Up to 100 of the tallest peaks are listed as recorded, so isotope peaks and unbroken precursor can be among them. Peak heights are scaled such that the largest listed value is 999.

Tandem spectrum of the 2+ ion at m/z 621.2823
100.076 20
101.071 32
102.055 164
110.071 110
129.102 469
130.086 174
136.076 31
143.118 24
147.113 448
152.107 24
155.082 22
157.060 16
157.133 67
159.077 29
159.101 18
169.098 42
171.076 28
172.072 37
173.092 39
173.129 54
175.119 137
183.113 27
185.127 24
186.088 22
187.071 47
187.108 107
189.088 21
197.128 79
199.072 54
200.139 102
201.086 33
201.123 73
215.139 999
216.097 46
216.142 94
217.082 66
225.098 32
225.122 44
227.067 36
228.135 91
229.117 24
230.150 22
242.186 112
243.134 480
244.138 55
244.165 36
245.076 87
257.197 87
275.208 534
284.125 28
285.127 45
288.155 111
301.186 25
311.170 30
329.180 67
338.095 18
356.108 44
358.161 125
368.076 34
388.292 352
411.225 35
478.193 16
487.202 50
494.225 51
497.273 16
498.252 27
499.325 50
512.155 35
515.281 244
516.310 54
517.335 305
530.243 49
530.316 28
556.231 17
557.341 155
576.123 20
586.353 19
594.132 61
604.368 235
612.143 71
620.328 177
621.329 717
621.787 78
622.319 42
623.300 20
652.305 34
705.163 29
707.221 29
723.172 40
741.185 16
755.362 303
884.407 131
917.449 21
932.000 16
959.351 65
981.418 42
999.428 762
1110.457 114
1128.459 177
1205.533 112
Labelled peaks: 102.06 [Imm-E] | 129.10 [y1-H2O] | 130.09 [y1-NH3] | 147.11 [y1] | 189.09 [SE-CO internal] | 199.07 [SE-H2O internal] | 215.14 [a2] | 216.14 [a2 13C] | 217.08 [SE internal] | 225.12 [b2-H2O] | 227.07 [ED-H2O internal] | 242.19 [LK internal] | 243.13 [b2] | 244.14 [b2 13C] | 245.08 [ED internal] | 257.20 [y2-H2O] | 275.21 [y2] | 358.16 [b3] | 368.08 [EC(+47.98)S internal] | 388.29 [y3] | 487.20 [b4] | 499.33 [y4-H2O] | 517.34 [y4] | 556.23 [y9-NH3^2+] | 586.35 [y5-H2O] | 604.37 [y5] | 707.22 [b6-H2O] | 755.36 [y6] | 884.41 [y7] | 981.42 [y8-H2O] | 999.43 [y8] | 1110.46 [y9-H2O] | 1128.46 [y9]
Putative IDs:
1. LEDEC(+47.98)SELKK (confidence 0.90)
Theoretical neutral mass: 1240.5493 Da
Precursor mass error: +0.6 ppm
Intensity explained: 62%
Bond coverage: 9 of 9
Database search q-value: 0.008
Residues the ladder does not order: none

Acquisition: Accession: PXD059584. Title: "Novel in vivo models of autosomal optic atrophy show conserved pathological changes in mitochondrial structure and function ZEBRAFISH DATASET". The sample derives from Danio rerio. Sample conditions: material: larval heads. enzyme=trypsin. Analysis was carried out on Q Exactive. Multiply charged fragments may be listed at their singly charged m/z, since the data were charge-deconvoluted.